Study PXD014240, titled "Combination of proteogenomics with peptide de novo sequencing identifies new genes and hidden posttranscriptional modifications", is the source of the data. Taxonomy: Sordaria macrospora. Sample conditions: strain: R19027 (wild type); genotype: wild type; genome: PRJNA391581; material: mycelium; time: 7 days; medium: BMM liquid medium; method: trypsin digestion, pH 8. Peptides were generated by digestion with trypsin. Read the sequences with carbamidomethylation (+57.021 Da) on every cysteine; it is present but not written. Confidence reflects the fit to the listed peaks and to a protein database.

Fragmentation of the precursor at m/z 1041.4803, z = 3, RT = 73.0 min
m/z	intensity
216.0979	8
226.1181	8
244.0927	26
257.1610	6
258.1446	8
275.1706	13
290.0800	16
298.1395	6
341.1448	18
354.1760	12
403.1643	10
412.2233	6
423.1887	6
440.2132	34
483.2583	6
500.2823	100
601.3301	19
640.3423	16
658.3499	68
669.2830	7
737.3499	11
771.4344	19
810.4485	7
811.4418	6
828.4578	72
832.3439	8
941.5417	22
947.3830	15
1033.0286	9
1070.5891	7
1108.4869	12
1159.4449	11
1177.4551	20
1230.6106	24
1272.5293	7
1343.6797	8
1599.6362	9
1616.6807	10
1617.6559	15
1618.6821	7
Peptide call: NEPVPAEDQQYDTEYLCEIGIGTPQQK
Confidence: 99%
Modified residues: only the fixed ones
Elemental formula: C134H204N34O50S
Theoretical neutral mass: 3121.4186 Da
Cleavages seen: 15 of 26
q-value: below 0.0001
Species: Sordaria macrospora
Termini: one end was not made by the enzyme
Matched peaks: y4 at 500.28, y8 at 828.46, y6 at 658.35, b4 at 440.21, b2 at 244.09, y11 at 1230.61, y9 at 941.54, y7 at 771.43, y5 at 601.33, b3 at 341.14, internal CE at 290.08, y6-H2O at 640.34, y2 at 275.17, internal PQQ at 354.18, b10 at 1108.49, b7 at 737.35, internal LCE at 403.16, b14 at 1616.68, b14-NH3 at 1599.64, a2 at 216.10, y2-NH3 at 258.14, internal PQ at 226.12, internal PAEDQQ at 669.28, y8-H2O at 810.45, y10 at 1070.59, internal PAE at 298.14, y4-NH3 at 483.26, b4-NH3 at 423.19, y2-H2O at 257.16